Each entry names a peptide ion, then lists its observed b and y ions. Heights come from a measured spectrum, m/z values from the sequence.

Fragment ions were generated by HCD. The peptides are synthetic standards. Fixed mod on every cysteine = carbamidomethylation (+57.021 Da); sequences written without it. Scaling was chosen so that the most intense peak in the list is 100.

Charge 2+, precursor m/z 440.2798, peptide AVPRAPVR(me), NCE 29
x 171.113; abundance 25; id b2
x 189.135; abundance 83; id y1
x 296.682; abundance 1; id b6^2+
x 355.227; abundance 100; id y6^2+
x 385.256; abundance 10; id y3
x 404.761; abundance 5; id y7^2+
x 424.267; abundance 9; id b4
x 456.293; abundance 32; id y4
x 495.304; abundance 5; id b5
x 691.425; abundance 64; id b7
x 709.447; abundance 19; id y6

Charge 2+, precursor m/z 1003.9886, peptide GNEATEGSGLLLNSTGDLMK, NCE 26
x 147.113; abundance 13; id y1
x 172.072; abundance 13; id b2
x 278.153; abundance 8; id y2
x 301.114; abundance 25; id b3
x 372.151; abundance 12; id b4
x 473.199; abundance 12; id b5
x 563.286; abundance 14; id y5
x 602.242; abundance 13; id b6
x 664.333; abundance 14; id y6
x 746.295; abundance 11; id b8
x 751.365; abundance 32; id y7
x 853.935; abundance 12; id y17^2+
x 865.408; abundance 68; id y8
x 916.401; abundance 12; id b10
x 978.492; abundance 76; id y9
x 1029.485; abundance 18; id b11
x 1091.577; abundance 67; id y10
x 1142.569; abundance 9; id b12
x 1204.661; abundance 25; id y11
x 1261.682; abundance 61; id y12
x 1348.714; abundance 39; id y13
x 1405.736; abundance 100; id y14
x 1534.778; abundance 43; id y15
x 1635.826; abundance 30; id y16
x 1706.863; abundance 11; id y17

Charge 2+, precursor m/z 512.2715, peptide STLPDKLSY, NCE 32
x 182.081; abundance 16; id y1
x 189.087; abundance 28; id b2
x 269.113; abundance 8; id y2
x 361.690; abundance 35; id y6^2+
x 418.232; abundance 7; id y7^2+
x 510.292; abundance 9; id y4
x 625.319; abundance 10; id y5
x 722.372; abundance 100; id y6
x 755.430; abundance 4; id b7
x 835.456; abundance 14; id y7
x 842.462; abundance 5; id b8

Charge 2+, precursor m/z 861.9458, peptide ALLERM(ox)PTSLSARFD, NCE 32
x 185.128; abundance 44; id b2
x 281.113; abundance 22; id y2
x 298.213; abundance 22; id b3
x 583.356; abundance 44; id b5
x 595.283; abundance 22; id y5
x 648.822; abundance 22; id y11^2+
x 721.893; abundance 44; id b13^2+
x 730.392; abundance 11; id b6
x 795.400; abundance 44; id y7
x 993.500; abundance 100; id y9

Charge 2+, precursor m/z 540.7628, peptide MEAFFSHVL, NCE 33
x 132.102; abundance 4; id y1
x 231.170; abundance 5; id y2
x 261.090; abundance 100; id b2
x 332.127; abundance 35; id b3
x 368.229; abundance 31; id y3
x 375.203; abundance 3; id y6^2+
x 425.681; abundance 2; id b7^2+
x 455.261; abundance 26; id y4
x 479.196; abundance 2; id b4
x 602.330; abundance 26; id y5
x 749.398; abundance 21; id y6
x 820.435; abundance 40; id y7
x 850.355; abundance 2; id b7
x 949.478; abundance 15; id y8

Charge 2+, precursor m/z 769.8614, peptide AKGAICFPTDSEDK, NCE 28
x 147.113; abundance 18; id y1
x 200.139; abundance 44; id b2
x 257.161; abundance 11; id b3
x 262.140; abundance 33; id y2
x 328.198; abundance 23; id b4
x 391.182; abundance 5; id y3
x 441.282; abundance 35; id b5
x 478.214; abundance 42; id y4
x 549.724; abundance 2; id y9^2+
x 593.241; abundance 9; id y5
x 601.313; abundance 18; id b6
x 606.266; abundance 2; id y10^2+
x 670.295; abundance 2; id y12^2+
x 694.289; abundance 6; id y6
x 734.343; abundance 34; id y13^2+
x 748.381; abundance 42; id b7
x 791.342; abundance 98; id y7
x 938.410; abundance 50; id y8
x 946.482; abundance 3; id b9
x 1061.508; abundance 20; id b10
x 1098.441; abundance 100; id y9
x 1148.541; abundance 2; id b11
x 1211.525; abundance 48; id y10
x 1277.583; abundance 14; id b12
x 1282.562; abundance 16; id y11
x 1339.583; abundance 93; id y12
x 1392.610; abundance 12; id b13